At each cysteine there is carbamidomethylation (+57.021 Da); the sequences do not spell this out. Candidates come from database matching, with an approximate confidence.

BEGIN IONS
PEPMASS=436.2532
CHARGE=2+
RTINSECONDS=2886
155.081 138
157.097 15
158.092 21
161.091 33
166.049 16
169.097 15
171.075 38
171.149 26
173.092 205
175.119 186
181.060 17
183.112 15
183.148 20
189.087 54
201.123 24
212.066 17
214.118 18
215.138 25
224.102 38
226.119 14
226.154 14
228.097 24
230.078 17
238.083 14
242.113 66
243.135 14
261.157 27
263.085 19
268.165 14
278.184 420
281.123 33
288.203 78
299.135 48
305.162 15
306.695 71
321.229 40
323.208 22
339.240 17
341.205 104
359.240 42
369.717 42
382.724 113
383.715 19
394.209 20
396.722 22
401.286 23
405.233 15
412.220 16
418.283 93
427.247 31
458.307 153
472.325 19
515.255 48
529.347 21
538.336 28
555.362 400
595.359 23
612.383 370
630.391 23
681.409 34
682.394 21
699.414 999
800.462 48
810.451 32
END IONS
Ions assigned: b2-H2O+ 155.081 | y1-NH3+ 158.092 | int(TS-CO) 161.091 | int(TS-H2O) 171.075 | b2+ 173.092 | y1+ 175.119 | int(TS) 189.087 | b3-H2O+ 242.113 | int(PGL) 268.165 | y5++ 278.184 | y2+ 288.203 | b4-H2O+ 299.135 | y6++ 306.695 | y7-H2O++ 341.205 | y3+ 401.286 | parent-H2O++ 427.247 | y4+ 458.307 | y5-NH3+ 538.336 | y5+ 555.362 | y6-NH3+ 595.359 | y6+ 612.383 | y7-H2O+ 681.409 | y7-NH3+ 682.394 | y7+ 699.414 | y8+ 800.462
Sequence: ATSGPGLLR 99%
Elemental formula: C37H66N12O12; Monoisotopic mass: 870.4923 Da; Mass error: -0.5 ppm; Matched intensity: 78%; Bond coverage: 8 of 8; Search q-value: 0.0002; Organism: Aquifex aeolicus; Observed mass: 870.492 Da; Termini: one end was not made by the enzyme; Order not fixed by the main ion series: none

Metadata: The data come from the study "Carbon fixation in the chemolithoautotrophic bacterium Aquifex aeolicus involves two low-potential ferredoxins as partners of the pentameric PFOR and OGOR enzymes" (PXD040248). The sample was obtained from Aquifex aeolicus. Conditions of this sample: strain: VF5; material: cells; medium: SME mineral medium with thiosulfate under H2/CO2; time: late exponential phase; extract: total protein extract (5% SDS), S-Trap digestion. The digest was prepared with trypsin. MS instrument: Q Exactive | fragmentation: HCD.